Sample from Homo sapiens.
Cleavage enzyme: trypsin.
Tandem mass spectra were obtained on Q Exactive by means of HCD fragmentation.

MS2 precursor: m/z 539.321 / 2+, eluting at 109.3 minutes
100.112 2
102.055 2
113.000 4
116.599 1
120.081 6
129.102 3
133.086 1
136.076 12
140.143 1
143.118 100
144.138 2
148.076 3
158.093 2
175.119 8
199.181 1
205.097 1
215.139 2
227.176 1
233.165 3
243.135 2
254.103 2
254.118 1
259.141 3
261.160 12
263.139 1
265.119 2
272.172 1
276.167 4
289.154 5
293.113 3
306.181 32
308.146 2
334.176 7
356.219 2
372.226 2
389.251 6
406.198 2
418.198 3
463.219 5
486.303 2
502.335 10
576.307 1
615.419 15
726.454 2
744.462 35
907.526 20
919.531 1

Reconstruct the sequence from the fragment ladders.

Precursor: m/z 539.321; charge: 2+; neutral mass: 1076.627 Da.

The y ions, taken from the C-terminus, build up from water plus a proton (19.018):
y1 175.119: +156.101 = R
y2 276.167: +101.048 = T
y3 389.251: +113.084 = L/I
y4 502.335: +113.084 = L/I
y5 615.419: +113.084 = L/I
y6 744.462: +129.043 = E
y7 907.526: +163.064 = Y
Delta mass, final y ion to intact peptide (MH+): 170.11 = L/I with the terminal +57.02

b ions in order from the N-terminus, measured from a proton (1.007):
b? 334.176: +333.169 = residues not identified by this step
b? 463.219: +129.043 = E
b? 576.307: +113.088 = L/I

The matched sequence, [+57.0215]-LYELIITR, has a theoretical mass of 1076.623 Da. The steps do not tell L from I, so the letters chosen there are not shown by the ladders.

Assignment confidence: probable
Assigned peaks: imm(E) = 102.055; imm(Y) = 136.076; a1 = 143.118; y1-NH3 = 158.093; y1 = 175.119; int. LI-CO = 199.181; int. IT = 215.139; int. LI = 227.176; int. EL = 243.135; y2-NH3 = 259.141; int. YE-CO = 265.119; y2 = 276.167; int. YE = 293.113; a2 = 306.181; b2 = 334.176; int. ELI = 356.219; y3-NH3 = 372.226; y3 = 389.251; int. YEL = 406.198; b3 = 463.219; y4 = 502.335; b4 = 576.307; y5 = 615.419; y6-H2O = 726.454; y6 = 744.462; y7 = 907.526